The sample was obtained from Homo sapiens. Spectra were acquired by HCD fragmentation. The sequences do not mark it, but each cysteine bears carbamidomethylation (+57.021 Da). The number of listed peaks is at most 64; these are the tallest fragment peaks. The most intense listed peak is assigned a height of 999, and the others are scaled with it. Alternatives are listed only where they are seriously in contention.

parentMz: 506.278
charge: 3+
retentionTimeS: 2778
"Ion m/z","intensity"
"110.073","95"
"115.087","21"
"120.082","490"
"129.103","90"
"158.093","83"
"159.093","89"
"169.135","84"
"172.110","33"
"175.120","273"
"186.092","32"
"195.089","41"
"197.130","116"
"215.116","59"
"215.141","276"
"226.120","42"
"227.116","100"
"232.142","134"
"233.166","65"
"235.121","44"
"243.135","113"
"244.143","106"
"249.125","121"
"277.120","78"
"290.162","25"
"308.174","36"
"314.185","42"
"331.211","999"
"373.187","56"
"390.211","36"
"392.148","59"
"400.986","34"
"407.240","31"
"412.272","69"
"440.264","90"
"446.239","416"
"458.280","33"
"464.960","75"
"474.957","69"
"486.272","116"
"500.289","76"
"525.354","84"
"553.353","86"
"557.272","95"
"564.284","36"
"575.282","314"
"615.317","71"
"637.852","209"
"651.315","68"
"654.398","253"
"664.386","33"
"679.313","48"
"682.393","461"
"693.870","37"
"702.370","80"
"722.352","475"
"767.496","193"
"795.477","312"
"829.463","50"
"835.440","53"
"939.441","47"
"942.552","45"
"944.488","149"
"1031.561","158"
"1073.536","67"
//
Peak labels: 175.120: y1 +R, 232.142: y2 +G, 331.211: y3 +V, 446.239: y4 +D, 575.282: y5 +E, 722.352: y6 +F, 835.440: y7 +I, 1031.561: y9 +PV, 637.852: y11^2 +SR, 702.370: y12^2 +E, 243.135: b2 +LE, 486.272: b4 +SR, 682.393: b6 +PV, 795.477: b7 +I, 942.552: b8 +F, 158.093: y1-NH3, 215.116: y2-NH3, 314.185: y3-NH3, 557.272: y5-H2O, 664.386: b6-H2O, 215.141: a2, 654.398: a6, 169.135: internal PV-CO, 197.130: internal PV, 244.143: internal SR, 249.125: internal FE-CO, 277.120: internal FE, 373.187: internal ESR, 392.148: internal FED, 440.264: internal SRPV, 120.082: immonium F
Peptide matches:
  LESRPVIFEDVGR | 0.99
Modified residues: none; Intensity explained: 75%; Cleavages seen: 10 of 12; From protein: Mitochondrial-processing peptidase subunit alpha (PMPCA, Q10713); Location: 439-451; Taxon: Homo sapiens; Residues the ladder does not order: S3-R4, P5-V6